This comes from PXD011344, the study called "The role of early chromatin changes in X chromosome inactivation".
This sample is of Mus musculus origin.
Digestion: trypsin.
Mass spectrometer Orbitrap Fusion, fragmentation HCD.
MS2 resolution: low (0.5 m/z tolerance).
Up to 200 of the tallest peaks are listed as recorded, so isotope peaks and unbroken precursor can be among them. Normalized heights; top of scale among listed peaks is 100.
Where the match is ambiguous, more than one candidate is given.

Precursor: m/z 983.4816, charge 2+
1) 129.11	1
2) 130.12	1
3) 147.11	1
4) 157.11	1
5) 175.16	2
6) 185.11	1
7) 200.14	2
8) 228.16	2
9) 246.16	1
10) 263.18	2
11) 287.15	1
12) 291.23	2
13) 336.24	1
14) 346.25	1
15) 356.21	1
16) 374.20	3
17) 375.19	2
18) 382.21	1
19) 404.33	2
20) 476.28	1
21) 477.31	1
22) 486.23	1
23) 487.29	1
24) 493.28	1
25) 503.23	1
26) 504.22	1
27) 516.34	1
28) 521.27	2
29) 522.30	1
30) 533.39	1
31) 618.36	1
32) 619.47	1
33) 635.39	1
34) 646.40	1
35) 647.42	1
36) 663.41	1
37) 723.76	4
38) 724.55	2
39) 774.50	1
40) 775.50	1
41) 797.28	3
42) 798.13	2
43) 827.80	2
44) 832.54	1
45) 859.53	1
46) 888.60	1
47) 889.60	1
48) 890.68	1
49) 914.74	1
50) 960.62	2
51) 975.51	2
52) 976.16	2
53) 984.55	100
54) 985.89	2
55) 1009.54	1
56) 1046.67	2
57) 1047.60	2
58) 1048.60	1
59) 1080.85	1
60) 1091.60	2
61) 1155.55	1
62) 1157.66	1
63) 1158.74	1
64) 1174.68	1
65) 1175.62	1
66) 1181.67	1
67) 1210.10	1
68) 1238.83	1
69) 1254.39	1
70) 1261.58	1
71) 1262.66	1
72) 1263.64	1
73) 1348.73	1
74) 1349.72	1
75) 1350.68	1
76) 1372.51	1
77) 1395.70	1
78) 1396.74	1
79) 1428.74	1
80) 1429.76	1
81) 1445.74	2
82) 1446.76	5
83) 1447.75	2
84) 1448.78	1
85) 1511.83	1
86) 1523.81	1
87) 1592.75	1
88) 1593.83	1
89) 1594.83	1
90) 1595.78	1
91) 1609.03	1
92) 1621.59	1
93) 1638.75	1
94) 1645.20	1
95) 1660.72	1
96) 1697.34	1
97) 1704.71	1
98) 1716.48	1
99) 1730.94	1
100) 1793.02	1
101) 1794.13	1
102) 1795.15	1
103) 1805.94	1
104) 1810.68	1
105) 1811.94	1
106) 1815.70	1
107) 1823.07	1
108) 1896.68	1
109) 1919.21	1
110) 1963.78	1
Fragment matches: y1-H2O = 129.11, b2-H2O = 157.11, b2 = 175.16, b3-H2O = 228.16, b3 = 246.16, y3 = 291.23, a4 = 346.25, b4-H2O = 356.21, b4 = 374.20, y4 = 404.33, a5 = 493.28, b5-H2O = 503.23, b5-NH3 = 504.22, y5-NH3 = 516.34, b5 = 521.27, y5 = 533.39, b6 = 618.36, y6 = 646.40, y6 iso1 = 647.42, y15²⁺ = 723.76, y8 = 774.50, y16²⁺ = 797.28, y9 = 888.60, y11 = 1046.67, y12-NH3 = 1157.66, y12-NH3 iso1 = 1158.74, y12 = 1174.68, b12-NH3 = 1175.62, y13 = 1261.58, y14 = 1348.73, y15-NH3 = 1428.74, y15-NH3 iso1 = 1429.76, y15 = 1445.74
Best match: SSAQFPSSQSANGALEIGSK, 98%
PTMs: none; Chemical formula: C82H132N24O32; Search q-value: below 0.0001; Protein match: APC membrane recruitment protein 1 (Amer1, Q7TS75); Measured neutral mass: 1964.949 Da; Order not fixed by the main ion series: S10-A11, G13-A14, G18-K20